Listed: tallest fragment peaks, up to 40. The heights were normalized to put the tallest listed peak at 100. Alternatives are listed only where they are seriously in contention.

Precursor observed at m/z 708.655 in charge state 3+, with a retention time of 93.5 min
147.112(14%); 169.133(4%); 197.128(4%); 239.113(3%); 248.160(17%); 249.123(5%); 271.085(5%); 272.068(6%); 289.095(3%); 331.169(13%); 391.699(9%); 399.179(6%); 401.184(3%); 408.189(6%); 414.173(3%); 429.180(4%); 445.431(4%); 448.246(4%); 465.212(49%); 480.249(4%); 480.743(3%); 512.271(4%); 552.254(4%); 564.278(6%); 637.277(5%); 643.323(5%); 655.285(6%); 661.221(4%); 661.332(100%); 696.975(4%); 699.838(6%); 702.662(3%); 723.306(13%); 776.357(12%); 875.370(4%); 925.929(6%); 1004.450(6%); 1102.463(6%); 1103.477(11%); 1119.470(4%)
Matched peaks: 661.33 = y(6), 465.21 = y(4), 248.16 = y(2), 147.11 = y(1), 331.17 = y(6)++, 723.31 = b(13)-H2O++, 776.36 = y(7), 1103.48 = b(10)-NH3, 1004.45 = y(9), 655.29 = b(6)-NH3, 272.07 = b(2)-NH3, 399.18 = b(3)-H2O, 408.19 = y(3), 564.28 = y(5), 271.09 = b(2)-H2O, 643.32 = y(6)-H2O, 875.37 = b(8)-NH3, 1119.47 = y(10), 197.13 = int. PV, 169.13 = int. PV-CO, 289.10 = b(2)
Proposed peptide: QC[Carbamidomethyl]KPGTYGLDNNDPVGC[Carbamidomethyl]TK
How sure: 99%
Competing matches: none in contention
Mods: carbamidomethylation on C2 and carbamidomethylation on C17 | Formula: C87H138N26O32S2 | Calculated mass: 2122.9412 Da | Intensity explained: 78% | From protein: Uncharacterized protein (TRIADDRAFT_27868, B3S235) | Position in protein: 480-498 | Precursor neutral mass: 2122.943 Da | Stretches of unproven order: Q1-C2, K3-L9

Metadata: The sample was prepared from Trichoplax sp. H2. Conditions of this sample: material: whole animals. The sample was digested using trypsin. Mass spectrometer: Q Exactive. Fragmentation method: HCD.